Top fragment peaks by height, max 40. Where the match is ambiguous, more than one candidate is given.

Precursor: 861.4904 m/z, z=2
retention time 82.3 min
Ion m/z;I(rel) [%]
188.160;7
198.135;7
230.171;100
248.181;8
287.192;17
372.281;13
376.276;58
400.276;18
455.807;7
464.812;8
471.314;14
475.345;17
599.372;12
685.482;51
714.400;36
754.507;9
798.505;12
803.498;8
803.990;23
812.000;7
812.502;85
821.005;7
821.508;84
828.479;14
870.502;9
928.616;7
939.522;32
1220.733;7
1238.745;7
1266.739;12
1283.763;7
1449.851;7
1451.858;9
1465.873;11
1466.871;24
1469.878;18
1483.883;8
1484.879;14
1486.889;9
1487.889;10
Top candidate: (tmt)-GIAQDRS(ph)PLVK(tmt)
Conf.: 99%
PTMs: a TMT 6/10/11-plex tag on the N-terminus, phosphorylation on S7 and a TMT 6/10/11-plex tag on K11
Chemical formula: C67[13C]8H131N18[15N]2O23P
Error: +1.1 ppm
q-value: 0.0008
From protein: Rho GTPase-activating protein 21 (Arhgap21, Q6DFV3)
Protein's organism: Mus musculus
Measured neutral mass: 1720.966 Da
Order not fixed by the main ion series: P8-L9
Peaks accounted for: 230.171 whole tag | 287.192 b1 | 372.281 a2 | 376.276 y1 | 400.276 b2 | 455.807 y6-H3PO4++ | 471.314 b3 | 475.345 y2 | 599.372 b4 | 685.482 y4 | 714.400 b5 | 754.507 y5-H3PO4 | 812.502 p-H3PO4++ | 870.502 b6 | 939.522 b7-H3PO4

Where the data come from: Organism(s): Mus musculus. The study asks which phosphorylation sites in mouse cortical neurons depend on the kinase SLK. Cultured neurons were transduced with control or shRNA against Slk lentivirus (5 replicates each), TMT10plex-labelled, combined, phospho-enriched and fractionated, so each run holds all conditions mixed. Experimental condition: material: cultured cortical neurons; time: 14-15 days in vitro; medium: Basal Medium Eagle with B-27, FBS, glucose, L-glutamine; extract: phosphopeptide enrichment; mixed conditions: control vector (channels 126-128C) and Slk knockdown shRNA (channels 129N-131). Protease: trypsin. MS/MS on Q Exactive, fragmentation by HCD.